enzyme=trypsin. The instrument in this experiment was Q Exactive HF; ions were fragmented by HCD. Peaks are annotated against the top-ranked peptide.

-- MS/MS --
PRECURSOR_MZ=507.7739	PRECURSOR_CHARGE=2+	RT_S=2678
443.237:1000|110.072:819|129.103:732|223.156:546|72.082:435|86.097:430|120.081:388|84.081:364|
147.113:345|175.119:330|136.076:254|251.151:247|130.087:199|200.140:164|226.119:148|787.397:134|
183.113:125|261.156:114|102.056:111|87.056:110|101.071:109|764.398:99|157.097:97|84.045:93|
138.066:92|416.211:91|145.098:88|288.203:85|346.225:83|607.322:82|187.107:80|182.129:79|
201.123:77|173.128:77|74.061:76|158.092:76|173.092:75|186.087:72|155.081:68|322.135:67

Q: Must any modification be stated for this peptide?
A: No, there is none to report.

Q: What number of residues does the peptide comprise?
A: 8 residues.

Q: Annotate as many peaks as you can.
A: {"147.113": "y1 +K", "261.156": "y2 +N", "764.398": "y6", "251.151": "b2 +HI", "607.322": "b5 +LEN", "129.103": "y1-H2O", "130.087": "y1-NH3", "346.225": "b3-H2O", "223.156": "a2", "84.045": "immonium E-H2O", "84.081": "immonium K-NH3", "86.097": "immonium L/I", "87.056": "immonium N", "102.056": "immonium E", "110.072": "immonium H", "120.081": "immonium F"}

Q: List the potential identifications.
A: HILENFNK
Chance of being right: 0.99

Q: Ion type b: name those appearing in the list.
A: b2 and b5.

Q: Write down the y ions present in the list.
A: y1, y2 and y6.

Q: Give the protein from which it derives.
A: CCAAT/enhancer-binding protein homolog 1 (cebp-1, Q18909, Caenorhabditis elegans), residues 312 to 319.

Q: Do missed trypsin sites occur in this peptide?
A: Zero missed sites.